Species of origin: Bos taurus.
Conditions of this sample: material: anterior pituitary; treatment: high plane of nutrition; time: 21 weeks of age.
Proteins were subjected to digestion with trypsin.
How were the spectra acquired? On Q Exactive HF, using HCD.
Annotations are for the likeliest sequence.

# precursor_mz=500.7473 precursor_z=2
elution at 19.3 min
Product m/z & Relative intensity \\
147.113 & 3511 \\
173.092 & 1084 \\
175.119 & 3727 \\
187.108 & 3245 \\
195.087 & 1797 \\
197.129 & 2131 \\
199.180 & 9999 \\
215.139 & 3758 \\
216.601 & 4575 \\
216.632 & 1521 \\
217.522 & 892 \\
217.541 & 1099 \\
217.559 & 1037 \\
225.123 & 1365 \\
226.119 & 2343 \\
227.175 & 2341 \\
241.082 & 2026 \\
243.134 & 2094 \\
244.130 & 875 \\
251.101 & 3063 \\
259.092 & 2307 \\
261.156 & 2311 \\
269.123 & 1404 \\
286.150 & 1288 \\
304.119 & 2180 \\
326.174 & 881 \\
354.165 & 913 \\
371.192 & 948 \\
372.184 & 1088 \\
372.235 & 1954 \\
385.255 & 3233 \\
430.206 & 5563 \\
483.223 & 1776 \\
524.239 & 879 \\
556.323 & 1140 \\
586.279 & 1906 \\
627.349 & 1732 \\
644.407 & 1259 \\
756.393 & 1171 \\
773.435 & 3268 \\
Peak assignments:
175.119: y1 +R
586.279: y5
173.092: b2 +TA
Interpretation: TAEIPGC(cam)PR (fairly high, 90%)
Monoisotopic mass: 999.4808 Da | Matched intensity: 7% | Cleavages seen: 3 of 8 | Precursor neutral mass: 999.480 Da